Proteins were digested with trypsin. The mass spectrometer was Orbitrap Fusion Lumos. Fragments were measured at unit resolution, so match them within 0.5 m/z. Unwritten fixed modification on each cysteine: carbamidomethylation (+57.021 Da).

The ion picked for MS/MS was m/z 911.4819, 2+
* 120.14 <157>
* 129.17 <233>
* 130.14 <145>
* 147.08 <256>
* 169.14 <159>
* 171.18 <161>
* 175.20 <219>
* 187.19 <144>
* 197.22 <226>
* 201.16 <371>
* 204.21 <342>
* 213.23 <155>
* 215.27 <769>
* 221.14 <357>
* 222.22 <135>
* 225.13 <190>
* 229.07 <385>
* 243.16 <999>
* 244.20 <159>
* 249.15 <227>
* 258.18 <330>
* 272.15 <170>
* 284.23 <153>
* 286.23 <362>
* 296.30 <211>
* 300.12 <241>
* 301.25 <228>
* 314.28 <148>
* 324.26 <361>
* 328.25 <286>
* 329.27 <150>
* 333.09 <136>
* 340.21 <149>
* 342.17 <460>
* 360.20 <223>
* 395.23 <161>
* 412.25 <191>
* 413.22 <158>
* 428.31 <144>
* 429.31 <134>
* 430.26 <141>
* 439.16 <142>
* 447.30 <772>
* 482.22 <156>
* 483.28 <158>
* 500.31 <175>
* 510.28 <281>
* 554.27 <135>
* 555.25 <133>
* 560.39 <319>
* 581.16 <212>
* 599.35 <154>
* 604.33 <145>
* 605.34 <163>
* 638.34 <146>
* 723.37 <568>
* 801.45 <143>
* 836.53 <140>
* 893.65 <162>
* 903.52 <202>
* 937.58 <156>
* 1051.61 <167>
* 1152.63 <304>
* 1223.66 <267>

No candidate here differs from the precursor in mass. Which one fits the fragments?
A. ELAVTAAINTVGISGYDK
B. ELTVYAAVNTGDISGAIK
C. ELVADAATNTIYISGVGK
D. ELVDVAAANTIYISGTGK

C = ELVADAATNTIYISGVGK.

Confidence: 0.99
Annotation:
m/z 147.08: y1
m/z 204.21: y2
m/z 360.20: y4
m/z 447.30: y5
m/z 560.39: y6
m/z 723.37: y7
m/z 836.53: y8
m/z 937.58: y9
m/z 1051.61: y10
m/z 1152.63: y11
m/z 1223.66: y12
m/z 243.16: b2
m/z 342.17: b3
m/z 413.22: b4
m/z 599.35: b6
m/z 129.17: y1-H2O
m/z 430.26: y5-NH3
m/z 225.13: b2-H2O
m/z 324.26: b3-H2O
m/z 395.23: b4-H2O
m/z 510.28: b5-H2O
m/z 215.27: a2
m/z 314.28: a3
m/z 500.31: a5